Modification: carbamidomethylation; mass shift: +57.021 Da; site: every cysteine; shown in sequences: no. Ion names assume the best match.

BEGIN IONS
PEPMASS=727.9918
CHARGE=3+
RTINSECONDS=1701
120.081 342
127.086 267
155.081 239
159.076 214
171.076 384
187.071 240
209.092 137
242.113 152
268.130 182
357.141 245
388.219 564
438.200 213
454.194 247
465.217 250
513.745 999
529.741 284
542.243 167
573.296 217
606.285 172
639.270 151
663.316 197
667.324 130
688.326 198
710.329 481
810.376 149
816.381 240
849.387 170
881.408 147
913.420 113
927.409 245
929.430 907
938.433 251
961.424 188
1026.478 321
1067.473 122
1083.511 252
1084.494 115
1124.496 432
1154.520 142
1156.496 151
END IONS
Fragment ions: 513.745 y11++, 929.430 y10, 388.219 y4, 171.076 internal-P[Oxidation]G, 120.081 imm F, 1026.478 y11, 127.086 internal-GP-CO, 1083.511 y12, 465.217 y10++, 454.194 internal-P[Oxidation]GP[Oxidation]P[Oxidation]G, 357.141 b4, 187.071 b2, 816.381 y9, 155.081 internal-GP, 573.296 y6, 159.076 a2, 688.326 y7, 268.130 internal-GPP[Oxidation], 242.113 internal-QP[Oxidation], 1156.496 b13, 913.420 y20++
Candidate: GEP[Oxidation]GP[Oxidation]P[Oxidation]GP[Oxidation]AGFAGPP[Oxidation]GADGQP[Oxidation]GAK, probability 0.40; else something else, probability 0.60

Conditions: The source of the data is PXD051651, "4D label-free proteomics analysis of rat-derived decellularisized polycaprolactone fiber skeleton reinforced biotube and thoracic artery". Species: Rattus norvegicus. Sample conditions: material: decellularized polycaprolactone fiber reinforced biotube. The sample was digested using trypsin. These are HCD spectra acquired on Orbitrap Fusion.